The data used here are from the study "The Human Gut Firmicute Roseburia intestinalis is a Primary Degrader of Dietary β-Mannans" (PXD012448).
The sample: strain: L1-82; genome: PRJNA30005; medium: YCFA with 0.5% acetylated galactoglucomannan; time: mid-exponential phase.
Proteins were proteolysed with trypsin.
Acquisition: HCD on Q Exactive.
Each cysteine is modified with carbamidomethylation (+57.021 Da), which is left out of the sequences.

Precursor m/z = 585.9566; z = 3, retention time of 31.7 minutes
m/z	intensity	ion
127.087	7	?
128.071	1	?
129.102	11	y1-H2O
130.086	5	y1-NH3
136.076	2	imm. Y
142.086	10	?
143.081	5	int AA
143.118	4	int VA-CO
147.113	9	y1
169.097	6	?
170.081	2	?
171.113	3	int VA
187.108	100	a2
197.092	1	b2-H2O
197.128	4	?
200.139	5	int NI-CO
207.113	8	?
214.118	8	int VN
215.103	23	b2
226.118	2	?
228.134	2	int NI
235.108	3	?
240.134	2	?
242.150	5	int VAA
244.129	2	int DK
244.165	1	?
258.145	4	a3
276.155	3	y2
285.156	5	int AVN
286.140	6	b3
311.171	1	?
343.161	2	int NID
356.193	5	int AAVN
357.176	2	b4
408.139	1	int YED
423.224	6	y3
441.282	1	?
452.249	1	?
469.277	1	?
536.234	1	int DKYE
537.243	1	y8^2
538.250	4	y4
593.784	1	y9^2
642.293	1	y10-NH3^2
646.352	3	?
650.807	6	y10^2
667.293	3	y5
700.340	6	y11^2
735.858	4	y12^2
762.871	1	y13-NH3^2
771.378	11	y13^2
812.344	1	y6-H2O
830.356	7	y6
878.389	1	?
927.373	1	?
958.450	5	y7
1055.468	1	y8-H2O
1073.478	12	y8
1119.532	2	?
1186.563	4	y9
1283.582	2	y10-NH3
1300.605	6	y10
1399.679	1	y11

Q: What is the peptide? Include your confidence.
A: DVAAVNIDKYEDFEK (prob. 99%)

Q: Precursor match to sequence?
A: Calculated m/z 585.9527 implies an error of +6.6 ppm.

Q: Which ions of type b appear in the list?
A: b2, b3 and b4.